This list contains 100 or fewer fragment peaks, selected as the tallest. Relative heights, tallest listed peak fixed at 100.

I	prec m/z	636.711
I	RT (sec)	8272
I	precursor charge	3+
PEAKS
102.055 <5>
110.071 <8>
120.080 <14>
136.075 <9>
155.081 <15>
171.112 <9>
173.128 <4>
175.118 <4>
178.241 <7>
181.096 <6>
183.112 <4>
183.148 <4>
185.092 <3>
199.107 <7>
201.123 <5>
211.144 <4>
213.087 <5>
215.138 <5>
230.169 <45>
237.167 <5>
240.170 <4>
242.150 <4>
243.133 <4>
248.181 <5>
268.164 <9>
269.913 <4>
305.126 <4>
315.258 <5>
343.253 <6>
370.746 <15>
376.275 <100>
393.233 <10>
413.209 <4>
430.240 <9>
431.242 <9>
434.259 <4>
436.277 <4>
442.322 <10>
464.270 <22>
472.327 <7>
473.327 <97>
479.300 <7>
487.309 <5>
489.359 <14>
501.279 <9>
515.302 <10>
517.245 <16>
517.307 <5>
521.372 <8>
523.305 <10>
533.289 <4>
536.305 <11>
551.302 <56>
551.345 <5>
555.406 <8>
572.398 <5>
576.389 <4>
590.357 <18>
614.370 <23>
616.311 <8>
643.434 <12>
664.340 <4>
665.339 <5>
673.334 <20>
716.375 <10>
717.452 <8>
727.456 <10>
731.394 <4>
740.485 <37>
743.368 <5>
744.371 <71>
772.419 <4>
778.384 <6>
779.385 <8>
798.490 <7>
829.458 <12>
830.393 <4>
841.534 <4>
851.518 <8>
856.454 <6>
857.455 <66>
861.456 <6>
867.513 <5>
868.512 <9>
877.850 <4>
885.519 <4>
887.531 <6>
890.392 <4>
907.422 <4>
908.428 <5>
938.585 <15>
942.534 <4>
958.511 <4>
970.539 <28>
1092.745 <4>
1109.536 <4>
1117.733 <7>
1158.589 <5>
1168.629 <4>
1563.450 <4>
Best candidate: (tmt)-GDDVGALLPTPGLPK(tmt)
Confidence in the match: secure
Other contenders: -
Modifications: a TMT 6/10/11-plex tag on the N-terminus and a TMT 6/10/11-plex tag on K15; Monoisotopic mass: 1907.1134 Da; Matched intensity: 54%; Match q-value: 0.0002
Peak identities: 376.28 (y1), 473.33 (y2), 237.17 (y2++), 643.43 (y4), 740.49 (y5), 370.75 (y5++), 841.53 (y6), 938.59 (y7), 517.25 (b3), 616.31 (b4), 673.33 (b5), 744.37 (b6), 857.46 (b7), 970.54 (b8), 1168.63 (b10), 716.38 (a6), 829.46 (a7), 155.08 (PG internal), 171.11 (GL internal), 181.10 (PT-H2O internal), 183.15 (LP-CO internal), 199.11 (PT internal), 211.14 (LP internal), 242.15 (GAL internal), 268.16 (PGL internal), 230.17 (cleaved tag)

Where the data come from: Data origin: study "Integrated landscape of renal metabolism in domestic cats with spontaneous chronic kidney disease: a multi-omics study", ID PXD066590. This sample is of Felis catus origin. The sample: material: kidney cortex. Digest: trypsin. Mass spectrometer used: Orbitrap Fusion Lumos.